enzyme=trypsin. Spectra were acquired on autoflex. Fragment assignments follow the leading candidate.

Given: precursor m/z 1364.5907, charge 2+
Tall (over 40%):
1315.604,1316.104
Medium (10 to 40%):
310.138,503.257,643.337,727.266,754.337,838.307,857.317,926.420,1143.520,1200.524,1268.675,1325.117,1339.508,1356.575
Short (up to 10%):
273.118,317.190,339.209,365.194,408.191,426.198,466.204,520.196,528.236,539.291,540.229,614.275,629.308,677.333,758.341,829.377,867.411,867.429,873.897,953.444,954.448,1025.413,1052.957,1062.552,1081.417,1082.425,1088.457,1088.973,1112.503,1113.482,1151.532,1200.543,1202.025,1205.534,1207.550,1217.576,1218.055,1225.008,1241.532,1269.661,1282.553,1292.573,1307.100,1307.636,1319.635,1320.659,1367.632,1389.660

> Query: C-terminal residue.
Residue: arginine (R).

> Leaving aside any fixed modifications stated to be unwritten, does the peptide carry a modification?
Yes, this peptide has phosphorylation on S22.

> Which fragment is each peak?
317.190 y3, 503.257 y5, 727.266 y7, 1081.417 y11, 1339.508 y13, 1200.524 y23^2, 426.198 b5, 754.337 b8, 867.429 b9, 954.448 b10, 1205.534 b12, 1389.660 b14, 1113.482 b22^2, 629.308 y7-H3PO4, 758.341 y8-H3PO4, 838.307 y8-H2O, 829.377 y9-H3PO4, 926.420 y10-H3PO4, 1112.503 y12-H3PO4, 1241.532 y13-H3PO4, 1151.532 y23-H3PO4^2, 408.191 b5-H2O, 1315.604 precursor-H3PO4^2, 365.194 int(NHL), 1316.104 precursor-H3PO4^2 13C

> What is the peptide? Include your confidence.
GAAEPEAQLSNHLAEEGPAEGS(ph)GEAAR, probability 99%

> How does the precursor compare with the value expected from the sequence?
That is an error of -3.8 ppm, since the calculated m/z is 1364.5959.